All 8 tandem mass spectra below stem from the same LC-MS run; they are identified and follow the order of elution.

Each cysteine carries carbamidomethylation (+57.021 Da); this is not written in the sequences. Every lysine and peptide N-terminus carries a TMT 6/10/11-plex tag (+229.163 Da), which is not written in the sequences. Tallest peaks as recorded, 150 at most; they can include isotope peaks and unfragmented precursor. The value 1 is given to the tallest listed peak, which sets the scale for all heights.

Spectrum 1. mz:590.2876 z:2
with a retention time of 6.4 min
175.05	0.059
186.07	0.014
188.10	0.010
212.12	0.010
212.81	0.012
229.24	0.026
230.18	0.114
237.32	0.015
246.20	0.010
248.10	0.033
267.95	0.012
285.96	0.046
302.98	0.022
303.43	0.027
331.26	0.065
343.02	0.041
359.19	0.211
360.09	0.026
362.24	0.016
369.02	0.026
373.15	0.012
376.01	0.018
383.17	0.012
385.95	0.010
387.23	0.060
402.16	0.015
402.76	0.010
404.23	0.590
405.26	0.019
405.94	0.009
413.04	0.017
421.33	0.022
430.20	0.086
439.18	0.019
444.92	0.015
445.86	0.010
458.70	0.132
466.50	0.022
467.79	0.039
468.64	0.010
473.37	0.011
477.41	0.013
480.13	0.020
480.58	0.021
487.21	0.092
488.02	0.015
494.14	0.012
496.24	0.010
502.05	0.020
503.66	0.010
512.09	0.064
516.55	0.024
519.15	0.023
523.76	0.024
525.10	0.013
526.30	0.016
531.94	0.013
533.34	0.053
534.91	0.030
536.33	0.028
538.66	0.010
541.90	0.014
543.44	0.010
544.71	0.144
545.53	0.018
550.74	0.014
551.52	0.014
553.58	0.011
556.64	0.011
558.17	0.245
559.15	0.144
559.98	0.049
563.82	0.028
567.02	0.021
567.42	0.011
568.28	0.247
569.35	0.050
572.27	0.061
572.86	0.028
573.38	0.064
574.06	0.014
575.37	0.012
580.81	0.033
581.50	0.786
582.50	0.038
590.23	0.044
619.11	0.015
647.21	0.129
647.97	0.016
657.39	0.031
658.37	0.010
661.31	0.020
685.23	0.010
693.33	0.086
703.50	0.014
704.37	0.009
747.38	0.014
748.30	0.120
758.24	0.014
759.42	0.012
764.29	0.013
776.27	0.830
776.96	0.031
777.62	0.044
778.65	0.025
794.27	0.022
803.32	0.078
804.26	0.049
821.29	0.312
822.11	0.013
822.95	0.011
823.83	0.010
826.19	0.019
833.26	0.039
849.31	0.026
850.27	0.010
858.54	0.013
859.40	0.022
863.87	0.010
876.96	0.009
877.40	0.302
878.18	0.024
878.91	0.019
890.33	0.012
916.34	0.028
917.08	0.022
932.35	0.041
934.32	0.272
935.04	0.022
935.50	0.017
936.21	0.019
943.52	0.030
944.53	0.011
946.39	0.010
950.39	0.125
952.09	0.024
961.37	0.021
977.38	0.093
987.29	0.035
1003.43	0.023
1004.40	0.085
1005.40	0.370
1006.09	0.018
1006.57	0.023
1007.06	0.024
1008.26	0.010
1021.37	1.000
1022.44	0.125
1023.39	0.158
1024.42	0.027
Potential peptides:
1. EQCETGAR [almost certain]
Formula: C43[13C]4H79N14[15N]O18S | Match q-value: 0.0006
Explained peaks:
175.05  y1
331.26  a1
359.19  b1
360.09  b1 isotope
387.23  y4-NH3
404.23  y4
405.26  y4 isotope
487.21  b2
488.02  b2 isotope
581.50  prec-H2O++
647.21  b3
693.33  y6
748.30  a4
776.27  b4
803.32  y7-H2O
821.29  y7
822.11  y7 isotope
849.31  a5
859.40  b5-H2O
877.40  b5
916.34  b6-H2O
934.32  b6
977.38  a7
1005.40  b7

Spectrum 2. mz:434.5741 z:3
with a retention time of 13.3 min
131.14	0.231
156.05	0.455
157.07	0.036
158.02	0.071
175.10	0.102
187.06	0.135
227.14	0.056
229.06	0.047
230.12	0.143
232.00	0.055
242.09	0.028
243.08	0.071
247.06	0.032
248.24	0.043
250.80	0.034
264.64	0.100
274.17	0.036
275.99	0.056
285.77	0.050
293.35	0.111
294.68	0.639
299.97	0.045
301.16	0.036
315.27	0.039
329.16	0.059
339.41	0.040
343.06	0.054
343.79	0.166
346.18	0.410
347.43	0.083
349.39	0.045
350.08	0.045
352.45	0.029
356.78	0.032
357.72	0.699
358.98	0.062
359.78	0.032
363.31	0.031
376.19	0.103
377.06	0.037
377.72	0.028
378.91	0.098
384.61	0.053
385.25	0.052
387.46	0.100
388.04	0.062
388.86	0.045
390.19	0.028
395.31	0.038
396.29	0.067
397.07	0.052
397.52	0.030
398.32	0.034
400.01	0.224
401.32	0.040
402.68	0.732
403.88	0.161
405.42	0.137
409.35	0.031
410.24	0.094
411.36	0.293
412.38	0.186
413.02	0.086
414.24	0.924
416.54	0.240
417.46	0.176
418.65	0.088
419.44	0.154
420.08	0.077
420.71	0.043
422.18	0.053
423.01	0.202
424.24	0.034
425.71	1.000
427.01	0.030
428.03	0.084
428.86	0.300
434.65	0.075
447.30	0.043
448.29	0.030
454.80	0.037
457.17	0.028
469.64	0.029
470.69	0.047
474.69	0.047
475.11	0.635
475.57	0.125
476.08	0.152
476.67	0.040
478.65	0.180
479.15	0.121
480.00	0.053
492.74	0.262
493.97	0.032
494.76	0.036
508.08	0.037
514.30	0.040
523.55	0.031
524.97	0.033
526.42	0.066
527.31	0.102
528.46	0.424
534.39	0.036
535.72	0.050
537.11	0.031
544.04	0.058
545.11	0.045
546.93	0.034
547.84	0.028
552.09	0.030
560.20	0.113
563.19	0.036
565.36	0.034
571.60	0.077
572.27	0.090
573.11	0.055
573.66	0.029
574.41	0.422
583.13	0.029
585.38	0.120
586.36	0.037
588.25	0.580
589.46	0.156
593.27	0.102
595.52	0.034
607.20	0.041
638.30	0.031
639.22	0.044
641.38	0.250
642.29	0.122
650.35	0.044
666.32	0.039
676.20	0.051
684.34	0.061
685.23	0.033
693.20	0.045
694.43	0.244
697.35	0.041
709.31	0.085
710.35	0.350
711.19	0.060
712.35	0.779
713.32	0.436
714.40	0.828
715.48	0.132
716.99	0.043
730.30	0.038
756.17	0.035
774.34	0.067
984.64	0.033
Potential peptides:
1. VAQGELENGR [almost certain]
Formula: C51[13C]4H93N16[15N]O19 | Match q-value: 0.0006
Explained peaks:
175.10  y1
294.68  y5++
346.18  y3
357.72  b5++
405.42  b6-H2O++
414.24  b6++
428.86  prec-H2O+++
475.11  y4
528.46  b3
585.38  b4
586.36  b4 isotope
588.25  y5
714.40  b5
715.48  b5 isotope
774.34  y7

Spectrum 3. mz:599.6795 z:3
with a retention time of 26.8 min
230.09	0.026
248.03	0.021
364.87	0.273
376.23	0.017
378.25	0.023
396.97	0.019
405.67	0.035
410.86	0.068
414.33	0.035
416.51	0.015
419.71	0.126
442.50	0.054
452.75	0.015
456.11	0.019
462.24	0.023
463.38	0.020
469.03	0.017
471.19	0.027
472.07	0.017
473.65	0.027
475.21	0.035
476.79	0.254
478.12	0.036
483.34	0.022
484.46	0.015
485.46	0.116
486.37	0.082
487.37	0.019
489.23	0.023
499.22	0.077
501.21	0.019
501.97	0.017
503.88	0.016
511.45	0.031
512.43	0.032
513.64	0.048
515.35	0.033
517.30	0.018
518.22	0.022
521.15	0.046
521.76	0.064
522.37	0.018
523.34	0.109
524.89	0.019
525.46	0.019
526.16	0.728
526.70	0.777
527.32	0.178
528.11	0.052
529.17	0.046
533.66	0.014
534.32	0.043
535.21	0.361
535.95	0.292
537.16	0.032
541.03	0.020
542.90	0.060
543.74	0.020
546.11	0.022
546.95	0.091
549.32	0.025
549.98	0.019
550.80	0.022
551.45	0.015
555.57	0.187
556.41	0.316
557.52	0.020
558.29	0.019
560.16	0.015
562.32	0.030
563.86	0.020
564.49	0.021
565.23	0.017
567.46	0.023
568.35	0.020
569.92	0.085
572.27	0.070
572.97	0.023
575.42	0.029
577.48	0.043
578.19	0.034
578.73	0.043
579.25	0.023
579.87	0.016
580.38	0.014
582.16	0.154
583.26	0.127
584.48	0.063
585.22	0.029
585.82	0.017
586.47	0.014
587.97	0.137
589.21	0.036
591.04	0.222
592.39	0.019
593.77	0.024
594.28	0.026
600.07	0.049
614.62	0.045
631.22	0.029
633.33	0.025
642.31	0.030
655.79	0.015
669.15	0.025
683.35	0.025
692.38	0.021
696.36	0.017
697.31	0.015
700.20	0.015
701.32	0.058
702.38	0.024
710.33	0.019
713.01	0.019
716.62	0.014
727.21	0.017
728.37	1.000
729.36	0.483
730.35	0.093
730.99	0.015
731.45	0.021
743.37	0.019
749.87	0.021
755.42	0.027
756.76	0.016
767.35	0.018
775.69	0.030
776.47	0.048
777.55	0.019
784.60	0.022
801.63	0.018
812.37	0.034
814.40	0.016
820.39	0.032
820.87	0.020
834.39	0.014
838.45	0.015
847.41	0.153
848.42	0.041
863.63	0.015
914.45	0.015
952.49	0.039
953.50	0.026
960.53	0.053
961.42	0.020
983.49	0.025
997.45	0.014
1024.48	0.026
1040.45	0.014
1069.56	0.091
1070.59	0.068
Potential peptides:
1. VQNALQSVPGVTQAR [highly likely]
Formula: C74[13C]4H134N23[15N]O24 | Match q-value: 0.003
Explained peaks:
364.87  y7++
475.21  y4
476.79  b7-H2O++
526.70  b8-H2O++
535.21  b8++
556.41  y5-H2O
557.52  y5-H2O isotope
642.31  b4
728.37  y7
729.36  y7 isotope
755.42  b5
1069.56  b8
1070.59  b8 isotope

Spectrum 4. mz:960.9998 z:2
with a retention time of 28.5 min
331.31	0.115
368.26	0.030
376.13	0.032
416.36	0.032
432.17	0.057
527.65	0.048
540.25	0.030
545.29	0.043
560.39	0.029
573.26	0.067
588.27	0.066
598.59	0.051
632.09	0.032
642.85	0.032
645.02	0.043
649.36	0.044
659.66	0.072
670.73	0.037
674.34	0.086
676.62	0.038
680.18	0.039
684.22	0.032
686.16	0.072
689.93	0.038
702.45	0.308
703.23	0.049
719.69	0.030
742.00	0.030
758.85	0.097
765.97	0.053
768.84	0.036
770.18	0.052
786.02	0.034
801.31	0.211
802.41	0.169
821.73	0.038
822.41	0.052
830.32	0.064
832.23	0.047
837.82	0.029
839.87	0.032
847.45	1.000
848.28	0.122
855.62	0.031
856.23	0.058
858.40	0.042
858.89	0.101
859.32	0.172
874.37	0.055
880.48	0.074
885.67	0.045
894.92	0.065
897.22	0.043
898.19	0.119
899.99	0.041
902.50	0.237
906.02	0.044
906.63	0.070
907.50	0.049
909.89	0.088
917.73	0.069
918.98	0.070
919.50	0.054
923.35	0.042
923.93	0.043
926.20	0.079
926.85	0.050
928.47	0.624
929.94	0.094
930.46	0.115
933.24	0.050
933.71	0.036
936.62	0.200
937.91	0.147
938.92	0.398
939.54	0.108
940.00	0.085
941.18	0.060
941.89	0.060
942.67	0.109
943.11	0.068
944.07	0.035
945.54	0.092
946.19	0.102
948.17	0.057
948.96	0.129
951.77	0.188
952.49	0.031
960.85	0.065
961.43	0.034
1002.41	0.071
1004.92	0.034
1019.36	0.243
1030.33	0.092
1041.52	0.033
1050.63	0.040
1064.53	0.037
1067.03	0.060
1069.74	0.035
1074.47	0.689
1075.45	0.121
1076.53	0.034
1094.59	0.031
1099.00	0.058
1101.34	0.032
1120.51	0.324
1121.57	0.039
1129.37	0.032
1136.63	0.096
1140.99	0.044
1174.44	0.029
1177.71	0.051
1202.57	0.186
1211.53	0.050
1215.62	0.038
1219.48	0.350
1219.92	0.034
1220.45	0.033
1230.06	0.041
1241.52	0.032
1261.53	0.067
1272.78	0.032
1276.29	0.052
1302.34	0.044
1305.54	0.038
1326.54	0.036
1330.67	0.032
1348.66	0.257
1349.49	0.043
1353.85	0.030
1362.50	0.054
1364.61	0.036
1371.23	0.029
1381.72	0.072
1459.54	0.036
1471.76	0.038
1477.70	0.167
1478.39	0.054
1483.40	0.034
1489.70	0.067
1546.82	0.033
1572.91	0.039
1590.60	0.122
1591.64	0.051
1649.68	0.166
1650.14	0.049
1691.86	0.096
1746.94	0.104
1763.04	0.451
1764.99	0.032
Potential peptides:
1. TLEEVTGDQMGVTGVR [almost certain]
Formula: C77[13C]4H138N21[15N]O29S | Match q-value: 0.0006
Explained peaks:
331.31  y3 or b1
416.36  a2
432.17  y4
545.29  a3
573.26  b3
588.27  y6
674.34  a4
702.45  b4
801.31  b5
847.45  y8
848.28  y8 isotope
902.50  b6
951.77  prec-H2O++
1002.41  y10-NH3
1019.36  y10
1074.47  b8
1075.45  b8 isotope
1120.51  y11
1121.57  y11 isotope
1202.57  b9
1219.48  y12
1330.67  y13-H2O
1348.66  y13
1349.49  y13 isotope
1471.76  b12-H2O
1477.70  y14
1489.70  b12
1590.60  y15
1591.64  y15 isotope
1746.94  b15

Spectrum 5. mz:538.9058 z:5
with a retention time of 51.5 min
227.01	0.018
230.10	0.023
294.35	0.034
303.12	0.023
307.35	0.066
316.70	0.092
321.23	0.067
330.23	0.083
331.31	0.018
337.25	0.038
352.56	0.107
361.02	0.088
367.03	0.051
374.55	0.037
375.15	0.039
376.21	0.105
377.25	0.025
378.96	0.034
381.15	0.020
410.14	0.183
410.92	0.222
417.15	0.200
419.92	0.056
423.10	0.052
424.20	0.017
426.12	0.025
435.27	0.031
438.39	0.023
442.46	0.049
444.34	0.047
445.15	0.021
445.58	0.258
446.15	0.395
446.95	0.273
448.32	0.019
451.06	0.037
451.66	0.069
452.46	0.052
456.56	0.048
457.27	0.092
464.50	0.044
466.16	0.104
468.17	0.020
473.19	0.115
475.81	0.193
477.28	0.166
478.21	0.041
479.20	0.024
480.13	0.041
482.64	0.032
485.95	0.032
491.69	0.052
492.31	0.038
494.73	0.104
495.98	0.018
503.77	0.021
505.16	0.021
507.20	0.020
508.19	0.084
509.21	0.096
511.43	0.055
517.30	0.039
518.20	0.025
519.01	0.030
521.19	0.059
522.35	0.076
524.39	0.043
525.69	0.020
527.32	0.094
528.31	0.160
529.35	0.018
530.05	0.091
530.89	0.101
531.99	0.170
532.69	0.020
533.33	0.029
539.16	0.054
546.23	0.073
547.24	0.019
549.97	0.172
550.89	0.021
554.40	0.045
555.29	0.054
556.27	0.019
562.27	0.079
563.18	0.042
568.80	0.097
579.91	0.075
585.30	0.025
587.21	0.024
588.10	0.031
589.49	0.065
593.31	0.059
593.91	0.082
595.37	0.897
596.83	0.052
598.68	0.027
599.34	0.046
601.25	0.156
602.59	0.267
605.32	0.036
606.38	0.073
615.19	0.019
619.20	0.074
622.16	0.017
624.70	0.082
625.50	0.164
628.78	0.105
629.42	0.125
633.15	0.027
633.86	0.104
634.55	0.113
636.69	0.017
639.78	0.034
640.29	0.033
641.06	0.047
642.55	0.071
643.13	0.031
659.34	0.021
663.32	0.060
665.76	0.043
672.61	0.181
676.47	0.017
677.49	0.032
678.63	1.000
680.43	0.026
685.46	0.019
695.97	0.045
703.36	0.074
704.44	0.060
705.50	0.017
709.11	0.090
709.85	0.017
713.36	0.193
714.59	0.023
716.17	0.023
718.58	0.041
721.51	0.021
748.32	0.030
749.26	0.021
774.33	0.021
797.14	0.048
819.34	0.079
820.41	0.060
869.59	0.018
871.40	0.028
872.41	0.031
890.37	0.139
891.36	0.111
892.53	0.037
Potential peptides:
1. FGQGEAAPVVAPAPAPAPEVQTK [almost certain]
Formula: C117[13C]8H198N28[15N]2O35 | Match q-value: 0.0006
Explained peaks:
376.21  y1
446.15  b7++
477.28  y2
478.21  y2 isotope
549.97  y8++
562.27  b3
601.25  b4-H2O
605.32  y3
628.78  b11++
748.32  b5
819.34  b6
890.37  b7

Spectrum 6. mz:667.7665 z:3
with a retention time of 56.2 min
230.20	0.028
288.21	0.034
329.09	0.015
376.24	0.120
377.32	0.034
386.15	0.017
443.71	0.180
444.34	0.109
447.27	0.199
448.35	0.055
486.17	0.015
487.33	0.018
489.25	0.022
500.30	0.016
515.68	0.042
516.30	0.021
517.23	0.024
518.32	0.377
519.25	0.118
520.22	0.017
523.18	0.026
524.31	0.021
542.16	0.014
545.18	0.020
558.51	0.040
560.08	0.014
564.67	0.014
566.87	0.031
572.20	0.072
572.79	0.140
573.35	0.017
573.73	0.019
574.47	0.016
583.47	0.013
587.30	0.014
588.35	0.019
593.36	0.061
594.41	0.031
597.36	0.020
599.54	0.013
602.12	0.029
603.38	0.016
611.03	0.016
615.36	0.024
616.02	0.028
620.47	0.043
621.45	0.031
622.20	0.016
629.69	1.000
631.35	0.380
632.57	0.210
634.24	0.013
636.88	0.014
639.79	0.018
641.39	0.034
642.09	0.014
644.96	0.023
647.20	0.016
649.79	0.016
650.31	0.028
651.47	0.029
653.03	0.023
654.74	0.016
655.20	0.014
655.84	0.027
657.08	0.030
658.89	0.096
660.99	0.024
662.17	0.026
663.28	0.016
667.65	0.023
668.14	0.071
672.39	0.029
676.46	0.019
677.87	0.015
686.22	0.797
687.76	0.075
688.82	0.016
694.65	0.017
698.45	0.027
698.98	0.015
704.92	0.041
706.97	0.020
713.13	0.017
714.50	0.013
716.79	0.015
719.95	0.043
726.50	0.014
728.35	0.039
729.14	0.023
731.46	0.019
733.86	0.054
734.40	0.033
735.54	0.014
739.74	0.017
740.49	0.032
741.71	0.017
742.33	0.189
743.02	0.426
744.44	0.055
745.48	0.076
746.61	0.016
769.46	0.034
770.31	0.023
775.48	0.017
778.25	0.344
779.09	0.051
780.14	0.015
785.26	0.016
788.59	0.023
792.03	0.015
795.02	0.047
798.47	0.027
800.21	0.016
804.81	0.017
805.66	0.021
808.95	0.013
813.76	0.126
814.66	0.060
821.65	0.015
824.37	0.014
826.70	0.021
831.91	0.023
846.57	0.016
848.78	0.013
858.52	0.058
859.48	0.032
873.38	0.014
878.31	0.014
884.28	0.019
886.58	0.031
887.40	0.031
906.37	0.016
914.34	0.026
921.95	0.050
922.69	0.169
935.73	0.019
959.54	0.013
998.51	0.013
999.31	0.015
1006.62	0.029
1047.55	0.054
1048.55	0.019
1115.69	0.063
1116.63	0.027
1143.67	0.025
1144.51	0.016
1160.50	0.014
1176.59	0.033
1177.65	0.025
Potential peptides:
1. KLADSGLNIIAAK [almost certain]
Formula: C82[13C]12H164N19[15N]3O24 | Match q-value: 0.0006
Explained peaks:
376.24  y1
377.32  y1 isotope
443.71  b4++
447.27  y2
448.35  y2 isotope
518.32  y3
519.25  y3 isotope
572.79  b7++
629.69  b8++
631.35  y4
651.47  y11++
686.22  b9++
742.33  b10++
744.44  y5
778.25  b11++
813.76  b12++
858.52  y6
859.48  y6 isotope
886.58  b4
1115.69  y9
1116.63  y9 isotope
1143.67  b7
1144.51  b7 isotope

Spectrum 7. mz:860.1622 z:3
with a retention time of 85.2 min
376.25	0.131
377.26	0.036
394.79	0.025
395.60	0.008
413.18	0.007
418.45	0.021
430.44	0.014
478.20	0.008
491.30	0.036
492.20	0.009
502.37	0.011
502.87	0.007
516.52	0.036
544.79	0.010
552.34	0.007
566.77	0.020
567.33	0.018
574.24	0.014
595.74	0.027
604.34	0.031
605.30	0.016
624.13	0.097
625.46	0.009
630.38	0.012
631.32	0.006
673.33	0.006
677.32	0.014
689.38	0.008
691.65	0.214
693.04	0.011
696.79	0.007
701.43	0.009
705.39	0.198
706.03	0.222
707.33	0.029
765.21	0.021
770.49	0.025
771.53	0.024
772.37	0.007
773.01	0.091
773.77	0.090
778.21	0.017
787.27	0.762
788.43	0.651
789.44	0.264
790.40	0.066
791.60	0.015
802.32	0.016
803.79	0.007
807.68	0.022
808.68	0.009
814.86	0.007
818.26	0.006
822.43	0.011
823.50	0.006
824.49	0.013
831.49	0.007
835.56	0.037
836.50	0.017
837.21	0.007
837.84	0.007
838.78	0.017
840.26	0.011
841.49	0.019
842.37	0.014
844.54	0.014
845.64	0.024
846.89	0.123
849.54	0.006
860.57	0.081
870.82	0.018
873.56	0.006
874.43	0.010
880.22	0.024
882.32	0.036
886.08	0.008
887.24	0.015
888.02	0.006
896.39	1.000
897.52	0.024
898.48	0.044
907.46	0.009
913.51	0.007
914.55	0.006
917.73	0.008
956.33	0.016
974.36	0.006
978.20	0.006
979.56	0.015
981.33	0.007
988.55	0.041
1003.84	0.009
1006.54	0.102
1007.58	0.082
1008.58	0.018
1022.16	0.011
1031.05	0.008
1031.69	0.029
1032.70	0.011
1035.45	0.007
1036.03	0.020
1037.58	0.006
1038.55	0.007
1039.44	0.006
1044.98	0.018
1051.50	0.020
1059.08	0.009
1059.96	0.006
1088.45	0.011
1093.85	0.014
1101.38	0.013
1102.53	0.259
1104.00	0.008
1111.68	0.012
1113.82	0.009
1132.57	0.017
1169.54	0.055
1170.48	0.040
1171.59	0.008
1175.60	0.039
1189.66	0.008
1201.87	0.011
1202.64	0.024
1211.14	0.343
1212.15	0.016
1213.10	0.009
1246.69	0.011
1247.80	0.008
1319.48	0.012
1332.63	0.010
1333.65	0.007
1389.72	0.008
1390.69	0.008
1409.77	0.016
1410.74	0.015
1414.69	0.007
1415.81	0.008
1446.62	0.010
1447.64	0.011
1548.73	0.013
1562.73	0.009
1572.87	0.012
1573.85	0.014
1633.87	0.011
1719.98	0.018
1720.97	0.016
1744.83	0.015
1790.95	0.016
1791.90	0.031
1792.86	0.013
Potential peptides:
1. FTKPVTGGYYFAPSLDK [almost certain]
Formula: C115[13C]12H191N22[15N]3O31 | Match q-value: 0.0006
Explained peaks:
376.25  y1
394.79  y5++
418.45  b3++
491.30  y2
492.20  y2 isotope
516.52  b5++
604.34  y3
605.30  y3 isotope
624.13  b8++
705.39  b9++
770.49  y5-H2O
787.27  b10++
788.43  y5
789.44  y5 isotope
835.56  b3
836.50  b3 isotope
896.39  b12++
1006.54  y7
1007.58  y7 isotope
1031.69  b5
1032.70  b5 isotope
1102.53  b16++
1169.54  y8
1170.48  y8 isotope

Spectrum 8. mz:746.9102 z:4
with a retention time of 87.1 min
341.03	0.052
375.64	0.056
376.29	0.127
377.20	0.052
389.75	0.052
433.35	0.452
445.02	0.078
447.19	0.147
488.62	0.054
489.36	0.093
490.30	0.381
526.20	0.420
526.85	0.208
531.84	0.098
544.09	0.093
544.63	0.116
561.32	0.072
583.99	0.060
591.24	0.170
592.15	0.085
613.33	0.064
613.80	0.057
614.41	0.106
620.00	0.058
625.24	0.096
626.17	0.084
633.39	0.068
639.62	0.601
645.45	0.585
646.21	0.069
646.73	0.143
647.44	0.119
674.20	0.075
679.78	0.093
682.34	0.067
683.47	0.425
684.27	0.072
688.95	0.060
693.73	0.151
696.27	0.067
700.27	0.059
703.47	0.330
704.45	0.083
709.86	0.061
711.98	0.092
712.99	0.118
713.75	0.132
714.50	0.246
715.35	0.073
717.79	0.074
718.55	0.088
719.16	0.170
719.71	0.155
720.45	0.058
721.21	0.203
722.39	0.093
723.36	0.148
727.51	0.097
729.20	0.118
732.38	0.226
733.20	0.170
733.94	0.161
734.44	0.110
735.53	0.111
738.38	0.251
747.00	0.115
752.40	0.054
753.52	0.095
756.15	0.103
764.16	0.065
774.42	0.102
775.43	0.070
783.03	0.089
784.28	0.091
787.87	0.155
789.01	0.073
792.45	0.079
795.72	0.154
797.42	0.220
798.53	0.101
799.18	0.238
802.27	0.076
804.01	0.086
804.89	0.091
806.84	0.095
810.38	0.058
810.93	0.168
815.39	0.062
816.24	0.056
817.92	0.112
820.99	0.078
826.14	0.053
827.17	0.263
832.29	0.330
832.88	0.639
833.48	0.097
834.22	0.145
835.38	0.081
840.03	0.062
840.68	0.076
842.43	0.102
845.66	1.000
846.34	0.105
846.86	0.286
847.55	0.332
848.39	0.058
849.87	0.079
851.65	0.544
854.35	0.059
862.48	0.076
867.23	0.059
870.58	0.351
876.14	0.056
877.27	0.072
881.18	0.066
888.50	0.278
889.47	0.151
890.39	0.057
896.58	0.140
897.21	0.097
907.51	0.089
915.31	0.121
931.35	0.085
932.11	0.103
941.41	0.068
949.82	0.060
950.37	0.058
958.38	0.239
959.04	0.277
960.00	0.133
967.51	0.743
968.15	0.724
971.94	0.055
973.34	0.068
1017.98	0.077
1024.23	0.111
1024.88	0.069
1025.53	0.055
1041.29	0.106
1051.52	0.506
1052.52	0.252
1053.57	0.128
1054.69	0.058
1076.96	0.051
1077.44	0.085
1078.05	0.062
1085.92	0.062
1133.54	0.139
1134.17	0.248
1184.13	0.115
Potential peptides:
1. FIAAAANYPENIDPWHILQTGGK [almost certain]
Formula: C133[13C]8H212N32[15N]2O37 | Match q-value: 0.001
Explained peaks:
376.29  y1
433.35  y2
490.30  y3 or b2
561.32  b3
614.41  b4-H2O
645.45  y15+++
683.47  y10++
703.47  b5
704.45  b5 isotope
774.42  b6
797.42  y12++
810.38  b13++
888.50  b7
889.47  b7 isotope
967.51  y15++
1051.52  b8
1052.52  b8 isotope
1133.54  b18++

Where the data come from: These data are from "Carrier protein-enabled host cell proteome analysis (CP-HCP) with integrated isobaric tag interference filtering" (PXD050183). organism=Escherichia coli. The proteins were cleaved with trypsin. Tandem mass spectra were obtained on Orbitrap Fusion by means of CID fragmentation. Expect fragment mass errors of up to 0.5 m/z.